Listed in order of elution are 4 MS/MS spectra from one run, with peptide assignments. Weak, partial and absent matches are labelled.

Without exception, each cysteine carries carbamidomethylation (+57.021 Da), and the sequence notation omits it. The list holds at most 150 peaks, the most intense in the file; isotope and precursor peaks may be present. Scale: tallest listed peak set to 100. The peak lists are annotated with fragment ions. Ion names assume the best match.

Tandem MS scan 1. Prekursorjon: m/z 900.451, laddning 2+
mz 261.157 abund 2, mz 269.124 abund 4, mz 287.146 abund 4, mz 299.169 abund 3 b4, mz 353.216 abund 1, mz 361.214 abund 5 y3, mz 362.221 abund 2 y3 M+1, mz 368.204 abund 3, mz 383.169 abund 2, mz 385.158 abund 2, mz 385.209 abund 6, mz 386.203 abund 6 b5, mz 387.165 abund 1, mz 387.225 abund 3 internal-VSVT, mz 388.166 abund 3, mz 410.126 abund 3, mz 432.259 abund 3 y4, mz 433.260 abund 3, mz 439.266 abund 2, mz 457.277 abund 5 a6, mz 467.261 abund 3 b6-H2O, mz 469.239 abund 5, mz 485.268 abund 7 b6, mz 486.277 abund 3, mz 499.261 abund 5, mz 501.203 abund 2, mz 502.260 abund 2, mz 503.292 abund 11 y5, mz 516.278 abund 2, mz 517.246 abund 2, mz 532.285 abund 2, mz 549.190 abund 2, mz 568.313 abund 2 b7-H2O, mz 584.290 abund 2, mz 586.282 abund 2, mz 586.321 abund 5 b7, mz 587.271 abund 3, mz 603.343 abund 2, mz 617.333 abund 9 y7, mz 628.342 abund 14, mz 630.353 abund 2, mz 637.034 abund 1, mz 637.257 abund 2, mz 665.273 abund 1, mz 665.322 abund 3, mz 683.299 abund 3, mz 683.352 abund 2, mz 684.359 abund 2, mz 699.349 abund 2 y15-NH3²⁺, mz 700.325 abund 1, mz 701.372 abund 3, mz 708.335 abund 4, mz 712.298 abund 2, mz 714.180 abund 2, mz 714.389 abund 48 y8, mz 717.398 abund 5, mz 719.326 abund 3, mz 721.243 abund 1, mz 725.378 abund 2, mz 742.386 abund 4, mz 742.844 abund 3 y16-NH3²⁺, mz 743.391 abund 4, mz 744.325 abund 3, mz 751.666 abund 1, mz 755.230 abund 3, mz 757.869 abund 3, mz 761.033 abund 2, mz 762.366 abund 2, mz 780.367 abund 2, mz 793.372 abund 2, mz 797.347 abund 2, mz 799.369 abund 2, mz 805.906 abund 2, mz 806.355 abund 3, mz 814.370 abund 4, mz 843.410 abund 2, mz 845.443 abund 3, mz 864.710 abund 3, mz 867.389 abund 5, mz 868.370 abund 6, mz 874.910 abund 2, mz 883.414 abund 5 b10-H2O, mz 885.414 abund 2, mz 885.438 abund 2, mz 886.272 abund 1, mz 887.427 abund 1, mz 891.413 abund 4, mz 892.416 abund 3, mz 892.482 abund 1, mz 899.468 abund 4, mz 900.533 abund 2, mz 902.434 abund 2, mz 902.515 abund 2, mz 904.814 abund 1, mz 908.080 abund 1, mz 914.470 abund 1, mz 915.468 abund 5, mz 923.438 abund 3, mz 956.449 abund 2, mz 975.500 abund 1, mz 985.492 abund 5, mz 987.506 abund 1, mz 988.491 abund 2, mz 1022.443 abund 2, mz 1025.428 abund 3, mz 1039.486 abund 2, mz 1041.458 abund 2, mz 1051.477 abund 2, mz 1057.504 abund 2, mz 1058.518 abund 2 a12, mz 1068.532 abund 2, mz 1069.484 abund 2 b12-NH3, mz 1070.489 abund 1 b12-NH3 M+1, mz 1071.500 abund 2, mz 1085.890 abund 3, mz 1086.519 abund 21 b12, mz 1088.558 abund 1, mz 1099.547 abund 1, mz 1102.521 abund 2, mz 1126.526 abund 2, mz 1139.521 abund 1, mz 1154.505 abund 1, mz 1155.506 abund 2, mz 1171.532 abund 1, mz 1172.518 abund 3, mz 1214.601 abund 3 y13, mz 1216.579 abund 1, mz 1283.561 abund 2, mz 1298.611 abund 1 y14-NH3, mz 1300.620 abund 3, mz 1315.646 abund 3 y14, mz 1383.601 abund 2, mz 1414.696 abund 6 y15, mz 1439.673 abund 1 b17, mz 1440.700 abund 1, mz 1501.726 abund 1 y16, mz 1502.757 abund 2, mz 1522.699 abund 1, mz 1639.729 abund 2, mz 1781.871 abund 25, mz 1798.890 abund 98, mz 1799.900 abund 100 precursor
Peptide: AAGVSVTNNSGQPGGAASVR (90%)

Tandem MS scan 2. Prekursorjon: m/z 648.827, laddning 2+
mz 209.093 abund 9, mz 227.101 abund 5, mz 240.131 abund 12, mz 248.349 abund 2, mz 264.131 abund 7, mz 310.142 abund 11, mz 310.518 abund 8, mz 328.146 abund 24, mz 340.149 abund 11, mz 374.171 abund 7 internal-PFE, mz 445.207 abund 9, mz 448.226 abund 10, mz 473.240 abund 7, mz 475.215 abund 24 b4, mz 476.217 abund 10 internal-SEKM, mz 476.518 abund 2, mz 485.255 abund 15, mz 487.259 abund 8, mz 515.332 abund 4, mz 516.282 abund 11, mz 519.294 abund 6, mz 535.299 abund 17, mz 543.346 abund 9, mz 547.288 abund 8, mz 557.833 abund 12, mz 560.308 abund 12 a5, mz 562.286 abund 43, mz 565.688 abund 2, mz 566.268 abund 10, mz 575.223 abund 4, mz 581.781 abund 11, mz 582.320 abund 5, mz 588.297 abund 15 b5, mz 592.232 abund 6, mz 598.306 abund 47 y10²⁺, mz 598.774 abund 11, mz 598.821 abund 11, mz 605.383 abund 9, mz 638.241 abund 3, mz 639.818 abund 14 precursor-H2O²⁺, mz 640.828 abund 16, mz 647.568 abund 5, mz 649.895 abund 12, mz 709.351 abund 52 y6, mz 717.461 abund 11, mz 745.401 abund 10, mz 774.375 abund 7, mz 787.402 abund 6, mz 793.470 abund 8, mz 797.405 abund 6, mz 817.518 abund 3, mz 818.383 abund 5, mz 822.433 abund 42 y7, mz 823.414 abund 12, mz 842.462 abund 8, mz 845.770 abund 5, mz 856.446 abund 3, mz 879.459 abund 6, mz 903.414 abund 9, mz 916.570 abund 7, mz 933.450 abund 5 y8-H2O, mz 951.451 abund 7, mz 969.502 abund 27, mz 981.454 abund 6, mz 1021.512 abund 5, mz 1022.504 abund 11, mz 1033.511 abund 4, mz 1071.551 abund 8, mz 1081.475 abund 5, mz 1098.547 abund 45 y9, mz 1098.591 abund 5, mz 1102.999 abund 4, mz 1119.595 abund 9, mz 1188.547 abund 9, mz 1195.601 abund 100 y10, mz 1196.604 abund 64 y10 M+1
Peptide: TPFELSEKMSK (45%) or TFPELSEKMSK (25%)

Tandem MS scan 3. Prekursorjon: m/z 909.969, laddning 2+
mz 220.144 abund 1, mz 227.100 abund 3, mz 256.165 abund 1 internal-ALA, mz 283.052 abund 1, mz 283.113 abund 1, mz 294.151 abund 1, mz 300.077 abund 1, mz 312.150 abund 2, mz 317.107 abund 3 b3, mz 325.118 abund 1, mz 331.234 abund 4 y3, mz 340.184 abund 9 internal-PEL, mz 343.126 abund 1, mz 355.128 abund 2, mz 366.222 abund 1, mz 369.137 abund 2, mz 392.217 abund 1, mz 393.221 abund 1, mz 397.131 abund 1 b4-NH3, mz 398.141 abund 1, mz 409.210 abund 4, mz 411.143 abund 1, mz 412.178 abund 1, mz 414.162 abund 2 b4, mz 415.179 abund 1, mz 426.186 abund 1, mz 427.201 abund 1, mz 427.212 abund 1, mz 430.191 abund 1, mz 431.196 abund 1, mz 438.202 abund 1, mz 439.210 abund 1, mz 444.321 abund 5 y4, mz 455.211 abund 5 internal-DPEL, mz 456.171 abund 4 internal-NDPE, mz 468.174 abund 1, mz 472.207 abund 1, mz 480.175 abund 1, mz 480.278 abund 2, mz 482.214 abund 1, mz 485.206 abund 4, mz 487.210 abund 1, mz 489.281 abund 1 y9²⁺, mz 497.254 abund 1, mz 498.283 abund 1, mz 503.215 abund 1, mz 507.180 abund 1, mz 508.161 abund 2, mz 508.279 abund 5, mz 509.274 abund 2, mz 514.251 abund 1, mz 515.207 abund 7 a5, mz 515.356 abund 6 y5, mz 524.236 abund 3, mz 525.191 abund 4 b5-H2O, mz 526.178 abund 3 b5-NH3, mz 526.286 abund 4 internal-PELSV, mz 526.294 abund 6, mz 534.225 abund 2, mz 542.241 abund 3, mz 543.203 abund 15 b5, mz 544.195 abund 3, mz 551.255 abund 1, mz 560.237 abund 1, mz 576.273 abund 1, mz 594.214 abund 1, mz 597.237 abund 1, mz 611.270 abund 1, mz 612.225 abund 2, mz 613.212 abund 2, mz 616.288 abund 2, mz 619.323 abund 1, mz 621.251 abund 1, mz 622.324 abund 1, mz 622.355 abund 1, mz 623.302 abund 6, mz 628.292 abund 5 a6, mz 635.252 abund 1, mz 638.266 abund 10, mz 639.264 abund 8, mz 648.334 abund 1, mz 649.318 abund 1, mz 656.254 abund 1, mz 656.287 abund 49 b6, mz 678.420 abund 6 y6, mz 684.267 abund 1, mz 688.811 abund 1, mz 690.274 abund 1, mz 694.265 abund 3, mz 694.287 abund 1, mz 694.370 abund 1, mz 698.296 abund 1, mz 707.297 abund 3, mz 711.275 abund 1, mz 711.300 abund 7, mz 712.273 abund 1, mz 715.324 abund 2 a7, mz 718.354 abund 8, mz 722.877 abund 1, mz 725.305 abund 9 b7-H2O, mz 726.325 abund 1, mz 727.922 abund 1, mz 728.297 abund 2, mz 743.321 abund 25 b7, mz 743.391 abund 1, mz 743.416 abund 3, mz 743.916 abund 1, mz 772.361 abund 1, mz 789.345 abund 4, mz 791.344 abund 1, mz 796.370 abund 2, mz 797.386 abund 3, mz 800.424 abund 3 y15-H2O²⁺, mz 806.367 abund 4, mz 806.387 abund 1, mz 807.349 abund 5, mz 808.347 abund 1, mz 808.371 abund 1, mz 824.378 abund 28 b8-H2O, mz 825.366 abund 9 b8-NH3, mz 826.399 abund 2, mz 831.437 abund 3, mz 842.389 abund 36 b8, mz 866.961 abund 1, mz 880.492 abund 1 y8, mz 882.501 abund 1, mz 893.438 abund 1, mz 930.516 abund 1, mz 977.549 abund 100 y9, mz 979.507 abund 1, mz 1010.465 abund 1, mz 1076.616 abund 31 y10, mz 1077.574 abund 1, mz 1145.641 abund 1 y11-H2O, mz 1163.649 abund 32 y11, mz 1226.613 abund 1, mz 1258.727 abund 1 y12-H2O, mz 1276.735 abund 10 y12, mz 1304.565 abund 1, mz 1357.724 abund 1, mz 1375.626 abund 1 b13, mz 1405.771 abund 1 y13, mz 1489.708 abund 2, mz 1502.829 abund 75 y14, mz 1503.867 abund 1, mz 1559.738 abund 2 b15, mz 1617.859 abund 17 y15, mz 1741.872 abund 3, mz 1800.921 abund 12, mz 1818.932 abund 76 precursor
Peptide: SNDPELSVPAMYALALK (99%)

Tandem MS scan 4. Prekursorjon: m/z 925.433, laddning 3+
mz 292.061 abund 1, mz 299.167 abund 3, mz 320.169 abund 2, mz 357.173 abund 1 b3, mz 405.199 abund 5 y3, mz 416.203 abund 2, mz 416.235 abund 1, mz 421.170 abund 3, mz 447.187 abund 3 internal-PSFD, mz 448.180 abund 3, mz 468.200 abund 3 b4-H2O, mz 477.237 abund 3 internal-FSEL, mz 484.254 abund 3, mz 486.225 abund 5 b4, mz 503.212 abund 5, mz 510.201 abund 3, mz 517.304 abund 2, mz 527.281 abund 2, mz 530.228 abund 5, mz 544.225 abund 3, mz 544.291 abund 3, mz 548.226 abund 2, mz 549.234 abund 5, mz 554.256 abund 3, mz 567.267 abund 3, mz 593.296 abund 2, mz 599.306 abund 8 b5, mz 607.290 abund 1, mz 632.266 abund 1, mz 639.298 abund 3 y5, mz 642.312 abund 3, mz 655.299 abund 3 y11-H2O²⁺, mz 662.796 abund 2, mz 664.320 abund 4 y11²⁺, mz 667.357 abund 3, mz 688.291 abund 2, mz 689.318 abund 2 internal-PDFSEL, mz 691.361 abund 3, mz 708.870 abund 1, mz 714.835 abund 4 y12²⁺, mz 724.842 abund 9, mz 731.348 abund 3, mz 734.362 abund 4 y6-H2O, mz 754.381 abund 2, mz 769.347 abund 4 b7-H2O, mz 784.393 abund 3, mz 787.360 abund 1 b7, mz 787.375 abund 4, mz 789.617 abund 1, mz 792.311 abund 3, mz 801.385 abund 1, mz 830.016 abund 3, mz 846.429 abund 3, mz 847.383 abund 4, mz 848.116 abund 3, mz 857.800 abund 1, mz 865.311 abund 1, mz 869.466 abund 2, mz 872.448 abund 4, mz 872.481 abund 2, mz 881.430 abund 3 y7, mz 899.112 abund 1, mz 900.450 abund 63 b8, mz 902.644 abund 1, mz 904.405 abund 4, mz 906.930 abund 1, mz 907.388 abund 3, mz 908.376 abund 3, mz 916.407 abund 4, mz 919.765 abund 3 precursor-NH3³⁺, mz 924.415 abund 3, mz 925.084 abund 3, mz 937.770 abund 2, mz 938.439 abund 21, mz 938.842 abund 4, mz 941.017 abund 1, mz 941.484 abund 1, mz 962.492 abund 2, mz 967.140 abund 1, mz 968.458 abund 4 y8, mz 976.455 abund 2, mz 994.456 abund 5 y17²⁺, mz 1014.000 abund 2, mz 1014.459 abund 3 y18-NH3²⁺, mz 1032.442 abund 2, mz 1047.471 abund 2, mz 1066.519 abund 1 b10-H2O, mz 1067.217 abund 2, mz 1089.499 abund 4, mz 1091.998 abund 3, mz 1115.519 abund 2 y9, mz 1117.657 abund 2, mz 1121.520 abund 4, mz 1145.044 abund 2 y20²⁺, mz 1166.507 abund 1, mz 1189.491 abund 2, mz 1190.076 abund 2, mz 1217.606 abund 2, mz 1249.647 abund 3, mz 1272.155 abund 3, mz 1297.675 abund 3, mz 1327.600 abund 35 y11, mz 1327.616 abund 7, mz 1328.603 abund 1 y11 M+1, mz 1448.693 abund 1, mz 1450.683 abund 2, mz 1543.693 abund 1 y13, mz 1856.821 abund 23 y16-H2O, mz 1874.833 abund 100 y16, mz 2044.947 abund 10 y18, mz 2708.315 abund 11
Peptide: VQEELMGIPSFDTPDFSELFSEEK (99%)

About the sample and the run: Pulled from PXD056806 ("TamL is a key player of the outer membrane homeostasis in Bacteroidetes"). This sample is of Flavobacterium johnsoniae origin. Recorded for this sample: medium: CYE medium. Proteins were proteolysed with trypsin. Spectra were acquired on timsTOF Pro.